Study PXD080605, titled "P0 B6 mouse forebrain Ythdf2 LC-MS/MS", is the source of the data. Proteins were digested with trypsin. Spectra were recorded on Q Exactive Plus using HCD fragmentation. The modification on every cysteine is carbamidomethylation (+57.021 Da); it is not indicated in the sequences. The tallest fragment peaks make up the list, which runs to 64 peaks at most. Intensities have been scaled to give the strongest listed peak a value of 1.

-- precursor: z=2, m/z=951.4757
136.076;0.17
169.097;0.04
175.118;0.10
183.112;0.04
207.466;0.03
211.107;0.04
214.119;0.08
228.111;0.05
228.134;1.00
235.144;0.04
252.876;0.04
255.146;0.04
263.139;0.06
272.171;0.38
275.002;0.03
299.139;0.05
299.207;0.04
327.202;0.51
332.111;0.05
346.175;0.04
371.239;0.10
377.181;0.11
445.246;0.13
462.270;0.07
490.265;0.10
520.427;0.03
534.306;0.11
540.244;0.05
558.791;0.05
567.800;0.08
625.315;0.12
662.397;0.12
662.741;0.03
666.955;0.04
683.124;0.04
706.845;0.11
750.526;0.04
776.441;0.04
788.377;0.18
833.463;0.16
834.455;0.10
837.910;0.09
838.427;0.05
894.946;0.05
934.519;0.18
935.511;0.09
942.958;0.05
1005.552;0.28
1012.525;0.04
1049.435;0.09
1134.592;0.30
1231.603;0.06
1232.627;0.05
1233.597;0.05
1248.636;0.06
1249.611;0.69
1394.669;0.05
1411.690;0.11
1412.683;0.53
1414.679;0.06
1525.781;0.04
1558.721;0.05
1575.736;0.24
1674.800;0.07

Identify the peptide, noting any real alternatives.
INVYYN(+0.98)EATGNKYVPR - 99%

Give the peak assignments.
228.13: b2, 1249.61: y11, 1412.68: y12, 327.20: b3, 272.17: y2, 1134.59: y10, 1005.55: y9, 1575.74: y13, 788.38: y13^2, 934.52: y8, 136.08: immonium Y, 833.46: y7, 625.32: y11^2, 662.40: y5, 706.85: y12^2, 377.18: int(NVY), 534.31: y4, 371.24: y3, 490.27: b4, 175.12: y1, 837.91: y14^2, 214.12: int(NV), 567.80: y10^2, 1674.80: y14, 462.27: a4, 263.14: int(VY), 1231.60: y11-H2O, 894.95: y15^2, 540.24: int(NVYY), 942.96: parent-NH3^2, 1558.72: y13-NH3, 558.79: y10-H2O^2, 1394.67: y12-H2O, 776.44: y6, 255.15: y2-NH3, 211.11: b2-NH3, 235.14: int(VY-CO), 299.21: a3

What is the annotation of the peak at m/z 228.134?
The m/z 228.134 peak is b2, meaning the first 2 residues (IN), charge 1+.